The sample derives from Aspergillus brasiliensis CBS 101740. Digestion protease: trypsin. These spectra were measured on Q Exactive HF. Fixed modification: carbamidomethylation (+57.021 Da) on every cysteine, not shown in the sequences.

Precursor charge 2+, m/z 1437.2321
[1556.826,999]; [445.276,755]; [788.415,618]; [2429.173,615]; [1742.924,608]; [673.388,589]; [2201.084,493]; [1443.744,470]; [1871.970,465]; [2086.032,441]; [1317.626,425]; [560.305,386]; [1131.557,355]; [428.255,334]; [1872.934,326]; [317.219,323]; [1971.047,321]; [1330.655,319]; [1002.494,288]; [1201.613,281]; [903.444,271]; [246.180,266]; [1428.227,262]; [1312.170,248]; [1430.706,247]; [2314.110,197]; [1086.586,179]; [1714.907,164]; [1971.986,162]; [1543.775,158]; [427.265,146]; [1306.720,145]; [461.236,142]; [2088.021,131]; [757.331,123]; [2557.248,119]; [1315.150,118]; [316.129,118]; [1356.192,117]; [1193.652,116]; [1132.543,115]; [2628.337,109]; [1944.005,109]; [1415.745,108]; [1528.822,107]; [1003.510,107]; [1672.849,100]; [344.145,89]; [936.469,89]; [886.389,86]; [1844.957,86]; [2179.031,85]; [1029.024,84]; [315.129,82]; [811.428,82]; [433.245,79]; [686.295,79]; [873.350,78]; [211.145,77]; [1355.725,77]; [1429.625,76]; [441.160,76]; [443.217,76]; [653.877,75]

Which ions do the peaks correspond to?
{"y2+ +VK": 246.180, "y3+ +A": 317.219, "y4+ +Q": 445.276, "y6+ +LD": 673.388, "y7+ +D": 788.415, "y8+ +D": 903.444, "y9+ +V": 1002.494, "y10+ +E": 1131.557, "y11+ +W": 1317.626, "y12+ +L": 1430.706, "y13+ +L": 1543.775, "y14+ +E": 1672.849, "y16+ +RD": 1944.005, "y17++ +L": 1029.024, "y19+ +QE": 2314.110, "y22++ +PIV": 1312.170, "y23++ +S": 1355.725, "b4+": 461.236, "b5+ +V": 560.305, "b9+": 1086.586, "b10+ +D": 1201.613, "b11+ +E": 1330.655, "b12+ +L": 1443.744, "b13+ +L": 1556.826, "b14+ +W": 1742.924, "b15+ +E": 1871.970, "b15++": 936.469, "b16+ +V": 1971.047, "b17+ +D": 2086.032, "b18+ +D": 2201.084, "b20+ +LD": 2429.173, "b21+ +Q": 2557.248, "y4-H2O+": 427.265, "y4-NH3+": 428.255, "a4+": 433.245, "a12+": 1415.745, "a13+": 1528.822, "a14+": 1714.907, "precursor-H2O++": 1428.227, "internal PI": 211.145, "internal DQA": 315.129, "internal WE": 316.129, "internal EVD": 344.145}

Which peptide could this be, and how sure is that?
1. YSPIVQELRDELLWEVDDLDQAVK (0.99)

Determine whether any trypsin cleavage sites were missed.
Count: 1. Location: after R9.

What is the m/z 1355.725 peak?
The peak at m/z 1355.725 belongs to y23++, i.e. the last 23 residues (SPIVQELRDELLWEVDDLDQAVK), charge 2+.

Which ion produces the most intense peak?
The signal at m/z 1556.826 is annotated b13+: the first 13 residues (YSPIVQELRDELL), charge 1+.